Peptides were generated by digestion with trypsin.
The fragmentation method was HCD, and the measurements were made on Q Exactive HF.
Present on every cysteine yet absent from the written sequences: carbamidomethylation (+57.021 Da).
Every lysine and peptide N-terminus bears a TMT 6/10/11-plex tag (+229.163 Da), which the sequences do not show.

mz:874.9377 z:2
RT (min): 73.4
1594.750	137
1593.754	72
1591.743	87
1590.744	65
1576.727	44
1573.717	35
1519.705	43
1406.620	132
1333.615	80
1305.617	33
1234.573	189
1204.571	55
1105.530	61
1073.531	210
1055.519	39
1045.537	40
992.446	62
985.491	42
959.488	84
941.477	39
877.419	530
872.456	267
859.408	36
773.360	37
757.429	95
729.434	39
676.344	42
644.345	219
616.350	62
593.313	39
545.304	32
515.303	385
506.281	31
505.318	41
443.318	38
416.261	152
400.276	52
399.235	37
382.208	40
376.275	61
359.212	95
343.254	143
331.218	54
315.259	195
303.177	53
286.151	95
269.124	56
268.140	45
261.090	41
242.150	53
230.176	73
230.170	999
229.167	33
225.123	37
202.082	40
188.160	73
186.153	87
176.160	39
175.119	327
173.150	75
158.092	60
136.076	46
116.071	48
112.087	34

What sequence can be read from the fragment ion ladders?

The precursor, m/z 874.9377 with charge state 2+, has neutral mass 1747.861 Da.

Beginning at water plus a proton (19.018), read the y ions from the C-terminus:
y1 175.119: +156.101 = R
y2 303.177: +128.058 = Q
y3 416.261: +113.084 = L/I
y4 545.304: +129.043 = E
y5 676.344: +131.040 = M
y7 877.419: +201.075 = maybe N + S; order not shown
y8 992.446: +115.027 = D
y9 1105.530: +113.084 = L/I
y10 1234.573: +129.043 = E
y12 1406.620: +172.047 = maybe D + G; order not shown
Taking the last y ion from MH+ leaves 342.25 = L/I with the terminal +229.16

b ladder from the N-terminus, baseline proton = 1.007:
b1 343.254: +342.247 = L/I with the terminal +229.16
b2 400.276: +57.022 = G
b3 515.303: +115.027 = D
b4 644.345: +129.042 = E
b5 757.429: +113.084 = L/I
b6 872.456: +115.027 = D
b7 959.488: +87.032 = S
b8 1073.531: +114.043 = N
b9 1204.571: +131.040 = M
b10 1333.615: +129.044 = E
End of the b ladder to MH+ - H2O: 397.24 = a stretch of undetermined residues

Matched to IGDELDSNMELQR, 1747.861 Da calc. These steps cannot tell L from I.

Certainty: 0.99
Labelled peaks: 112.087 is immonium R-NH3, 158.092 is y1-NH3, 175.119 is y1, 202.082 is internal SN, 230.170 is whole tag, 242.150 is internal LQ, 261.090 is internal ME, 286.151 is y2-NH3, 303.177 is y2, 315.259 is a1, 343.254 is b1, 399.235 is y3-NH3, 400.276 is b2, 416.261 is y3, 515.303 is b3, 545.304 is y4, 616.350 is a4, 644.345 is b4, 676.344 is y5, 729.434 is a5, 757.429 is b5, 773.360 is y6-NH3, 859.408 is y7-H2O, 872.456 is b6, 877.419 is y7, 941.477 is b7-H2O, 959.488 is b7, 992.446 is y8, 1045.537 is a8, 1055.519 is b8-H2O, 1073.531 is b8, 1105.530 is y9, 1204.571 is b9, 1234.573 is y10, 1305.617 is a10, 1333.615 is b10, 1406.620 is y12